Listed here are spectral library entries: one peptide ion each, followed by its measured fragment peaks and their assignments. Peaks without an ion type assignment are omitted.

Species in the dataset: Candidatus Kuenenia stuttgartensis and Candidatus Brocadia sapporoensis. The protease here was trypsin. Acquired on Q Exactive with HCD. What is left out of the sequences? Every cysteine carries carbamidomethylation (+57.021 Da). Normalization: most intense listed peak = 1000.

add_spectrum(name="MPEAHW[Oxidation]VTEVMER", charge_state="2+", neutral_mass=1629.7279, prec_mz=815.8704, ms2={158.09: (204, "y1-NH3"), 159.09: (388, "imm W"), 175.12: (1000, "y1"), 229.10: (121, "b2"), 298.14: (278, "int(PEA)"), 340.14: (225, "b3-H2O"), 358.14: (263, "b3"), 435.20: (249, "y3"), 534.27: (217, "y4"), 566.24: (123, "b5"), 601.79: (269, "y9²⁺"), 750.35: (138, "y12²⁺"), 750.86: (175, "y12²⁺ 13C"), 764.36: (477, "y6"), 768.31: (112, "b6"), 863.43: (651, "y7"), 1065.51: (851, "y8"), 1202.56: (317, "y9"), 1402.65: (172, "y11")})
Match confidence: high

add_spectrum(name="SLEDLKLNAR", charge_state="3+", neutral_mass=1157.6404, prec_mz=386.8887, ms2={84.05: (69, "imm E-H2O"), 84.08: (363, "imm K-NH3"), 86.10: (1000, "imm L/I"), 87.06: (122, "imm N"), 88.04: (37, "imm D"), 102.06: (65, "imm E"), 112.09: (29, "imm R-NH3"), 158.09: (51, "y1-NH3"), 173.13: (833, "a2"), 175.12: (206, "y1"), 183.11: (31, "b2-H2O"), 201.12: (127, "b2"), 227.07: (34, "int(ED-H2O)"), 242.19: (49, "int(LK)"), 245.08: (66, "int(ED)"), 246.16: (41, "y2"), 292.68: (40, "y5-NH3²⁺"), 301.19: (88, "y5²⁺"), 357.74: (70, "y6²⁺"), 360.20: (133, "y3"), 415.25: (27, "y7²⁺"), 470.77: (53, "y8-H2O²⁺"), 473.29: (370, "y4"), 479.77: (35, "y8²⁺"), 601.38: (170, "y5"), 714.46: (40, "y6")})
Match confidence: very high

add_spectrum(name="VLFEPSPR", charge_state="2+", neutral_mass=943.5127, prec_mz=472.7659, ms2={70.07: (214, "imm P"), 72.08: (676, "imm V"), 84.05: (16, "imm E-H2O"), 86.10: (768, "imm L/I"), 102.06: (30, "imm E"), 112.09: (21, "imm R-NH3"), 120.08: (403, "imm F"), 158.09: (16, "y1-NH3"), 167.08: (17, "int(PS-H2O)"), 175.12: (67, "y1"), 185.09: (23, "int(PS)"), 185.17: (916, "a2"), 213.16: (439, "b2"), 228.63: (118, "y4²⁺"), 233.17: (105, "int(LF-CO)"), 249.12: (176, "int(FE-CO)"), 255.15: (186, "y2-NH3"), 261.16: (56, "int(LF)"), 272.17: (89, "y2"), 277.12: (127, "int(FE)"), 342.18: (18, "y3-NH3"), 359.21: (28, "y3"), 360.23: (32, "b3"), 390.20: (14, "int(LFE)"), 438.25: (57, "y4-H2O"), 439.23: (53, "y4-NH3"), 456.26: (1000, "y4"), 567.29: (47, "y5-H2O"), 585.30: (155, "y5"), 714.36: (16, "y6-H2O"), 715.35: (13, "y6-NH3"), 732.37: (549, "y6"), 845.45: (49, "y7")})
Match confidence: very high

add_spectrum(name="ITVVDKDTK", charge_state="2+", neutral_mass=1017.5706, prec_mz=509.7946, ms2={72.08: (181, "imm V"), 74.06: (37, "imm T"), 84.08: (233, "imm K-NH3"), 86.10: (1000, "imm L/I"), 129.10: (280, "y1-H2O"), 130.09: (72, "y1-NH3"), 147.11: (130, "y1"), 173.13: (115, "int(TV-CO)"), 187.14: (190, "a2"), 197.13: (109, "b2-H2O"), 201.12: (57, "int(TV)"), 215.14: (120, "b2"), 230.15: (33, "y2-H2O"), 244.13: (54, "int(DK)"), 248.16: (159, "y2"), 296.20: (75, "b3-H2O"), 363.19: (35, "y3"), 458.23: (66, "int(VDKD)"), 491.29: (62, "y4"), 606.32: (71, "y5"), 705.38: (113, "y6"), 804.45: (82, "y7"), 905.49: (39, "y8")})
Match confidence: very high